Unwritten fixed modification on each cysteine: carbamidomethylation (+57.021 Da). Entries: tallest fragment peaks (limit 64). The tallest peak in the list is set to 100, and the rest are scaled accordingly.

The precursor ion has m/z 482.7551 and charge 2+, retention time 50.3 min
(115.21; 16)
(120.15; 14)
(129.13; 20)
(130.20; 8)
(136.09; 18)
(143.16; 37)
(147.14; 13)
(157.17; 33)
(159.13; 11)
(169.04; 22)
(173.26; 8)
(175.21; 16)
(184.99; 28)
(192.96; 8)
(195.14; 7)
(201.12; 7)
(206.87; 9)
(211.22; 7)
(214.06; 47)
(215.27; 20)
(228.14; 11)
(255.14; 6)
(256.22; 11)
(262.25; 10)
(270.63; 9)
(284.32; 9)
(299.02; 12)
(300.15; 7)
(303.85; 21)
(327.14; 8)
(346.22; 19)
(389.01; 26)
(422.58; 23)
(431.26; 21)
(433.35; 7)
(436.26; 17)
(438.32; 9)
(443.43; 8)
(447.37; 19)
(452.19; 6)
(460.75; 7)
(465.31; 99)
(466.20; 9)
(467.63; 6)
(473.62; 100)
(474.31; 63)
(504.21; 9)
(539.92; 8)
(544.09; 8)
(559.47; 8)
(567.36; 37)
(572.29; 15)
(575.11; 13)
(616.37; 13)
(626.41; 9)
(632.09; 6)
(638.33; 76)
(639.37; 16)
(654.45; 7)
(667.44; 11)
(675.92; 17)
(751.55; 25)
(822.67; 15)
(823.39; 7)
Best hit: AAALAMFNR
How sure: 99%
PTMs: none; Chemical formula: C42H69N13O11S; Calculated monoisotopic mass: 963.4960 Da; Precursor mass error: -0.4 ppm; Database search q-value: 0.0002; Protein match: Ribonuclease VapC (vapC, A0AAX3WA48); Protein positions: 63-71; Measured neutral mass: 963.496 Da
What each peak is: 175.21 y1; 436.26 y3; 567.36 y4; 284.32 y4(2+); 638.33 y5; 751.55 y6; 447.37 y8(2+); 143.16 b2; 214.06 b3; 327.14 b4; 157.17 y1-18; 115.21 a2; 473.62 precursor-18(2+); 120.15 imm F; 639.37 y5 iso1

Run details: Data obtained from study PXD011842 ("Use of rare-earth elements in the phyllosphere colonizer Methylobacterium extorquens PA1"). Sample origin: Methylorubrum extorquens PA1. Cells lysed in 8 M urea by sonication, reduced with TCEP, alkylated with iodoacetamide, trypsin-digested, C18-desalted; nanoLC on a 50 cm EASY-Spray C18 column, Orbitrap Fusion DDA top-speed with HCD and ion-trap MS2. Recorded for this sample: strain: PA1; material: bacterial cells; setting: in planta (Arabidopsis thaliana phyllosphere). Proteolytic enzyme: trypsin. Instrument and fragmentation method: Orbitrap Fusion, HCD. Fragment masses are of low resolution, good to about 0.5 m/z.